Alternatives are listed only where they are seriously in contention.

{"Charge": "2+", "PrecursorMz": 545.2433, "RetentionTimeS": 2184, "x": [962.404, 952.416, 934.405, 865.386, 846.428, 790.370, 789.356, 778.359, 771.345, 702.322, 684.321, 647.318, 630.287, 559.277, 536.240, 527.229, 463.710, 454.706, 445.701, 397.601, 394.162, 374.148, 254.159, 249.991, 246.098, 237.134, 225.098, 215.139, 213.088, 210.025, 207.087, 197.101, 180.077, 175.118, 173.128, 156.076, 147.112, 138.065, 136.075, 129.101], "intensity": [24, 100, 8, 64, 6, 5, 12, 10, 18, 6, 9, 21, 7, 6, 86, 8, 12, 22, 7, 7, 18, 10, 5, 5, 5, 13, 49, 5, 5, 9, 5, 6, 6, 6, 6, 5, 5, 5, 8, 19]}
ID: HSSMPRPDY
Confidence in the match: 99%
Runners-up: none
PTMs: none | Theoretical neutral mass: 1088.4709 Da | Mass error: +1.0 ppm | Bonds covered: 6 of 8 | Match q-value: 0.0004 | Organism: Homo sapiens | Measured neutral mass: 1088.472 Da
Matched peaks: 394.162 [y_3], 647.318 [y_5], 778.359 [y_6], 865.386 [y_7], 952.416 [y_8], 225.098 [b_2], 454.706 [b_8(2+)], 630.287 [y_5-17], 934.405 [y_8-18], 207.087 [b_2-18], 445.701 [b_8-18(2+)], 197.101 [a_2], 536.240 [p-18(2+)], 213.088 [int(PD)], 254.159 [int(PR)], 136.075 [immonium Y]

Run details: Sample species: Homo sapiens. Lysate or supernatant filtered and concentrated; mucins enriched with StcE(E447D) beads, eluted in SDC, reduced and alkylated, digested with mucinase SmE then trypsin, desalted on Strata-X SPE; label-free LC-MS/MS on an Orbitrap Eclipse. Proteins were digested with trypsin. Which instrument and fragmentation? Orbitrap Eclipse and HCD.